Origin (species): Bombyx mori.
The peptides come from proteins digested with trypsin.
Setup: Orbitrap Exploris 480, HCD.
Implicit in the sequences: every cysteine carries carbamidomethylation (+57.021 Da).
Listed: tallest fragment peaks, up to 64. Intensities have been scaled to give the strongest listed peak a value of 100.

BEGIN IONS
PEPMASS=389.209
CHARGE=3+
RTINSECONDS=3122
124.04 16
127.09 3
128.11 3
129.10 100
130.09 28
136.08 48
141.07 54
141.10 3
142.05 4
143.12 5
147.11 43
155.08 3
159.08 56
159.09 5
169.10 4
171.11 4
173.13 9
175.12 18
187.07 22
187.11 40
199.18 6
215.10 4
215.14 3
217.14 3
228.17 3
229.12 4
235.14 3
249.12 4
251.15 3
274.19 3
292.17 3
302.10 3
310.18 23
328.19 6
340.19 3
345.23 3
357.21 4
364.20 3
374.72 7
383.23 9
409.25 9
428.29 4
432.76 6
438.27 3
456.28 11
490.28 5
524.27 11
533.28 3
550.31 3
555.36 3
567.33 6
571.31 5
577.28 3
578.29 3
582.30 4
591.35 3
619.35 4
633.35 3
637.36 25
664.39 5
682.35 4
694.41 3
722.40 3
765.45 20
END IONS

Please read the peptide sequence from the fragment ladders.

Charge 3+ and m/z 389.209 put the neutral mass of the precursor at 1164.605 Da.

The y-ion series, read from the C-terminus, with a start of 19.018 (water plus a proton):
y1 147.11: +128.09 = K
y2 310.18: +163.07 = Y
y3 409.25: +99.07 = V
y4 524.27: +115.02 = D
y5 637.36: +113.09 = L/I
y6 765.45: +128.09 = K
Remaining mass between the last y ion and MH+: 400.16 = an unresolved gap

b-ion ladder, read starting at the N-terminus, from a single proton (1.007):
b 187.07: +186.06 = a gap (could be W, or A + D, or E + G, in either order)
b 302.10: +115.03 = D

From b 302.10, y 765.45 and the neutral mass: 99.07 = V

So far the sequence reads {186.06}DVKLDVYK, with masses in place of the unread parts. Leu and Ile weigh the same, so both are written L.

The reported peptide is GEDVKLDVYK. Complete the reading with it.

Gap 186.06 -> GE (186.064)
Total: 1164.603 Da calculated, 1164.605 Da from the precursor.

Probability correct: 99%
Peak annotations: y(1)-H2O at 129.10; y(1)-NH3 at 130.09; imm. Y at 136.08; y(1) at 147.11; a(2) at 159.08; b(2) at 187.07; internal DV-CO at 187.11; internal DV at 215.10; internal VK at 228.17; internal LD at 229.12; y(2)-H2O at 292.17; b(3) at 302.10; y(2) at 310.18; internal LDV at 328.19; internal KLD at 357.21; y(6)-NH3++ at 374.72; y(6)++ at 383.23; y(3) at 409.25; y(7)++ at 432.76; internal DVKL at 456.28; y(8)++ at 490.28; y(4) at 524.27; y(5)-H2O at 619.35; y(5) at 637.36; y(6) at 765.45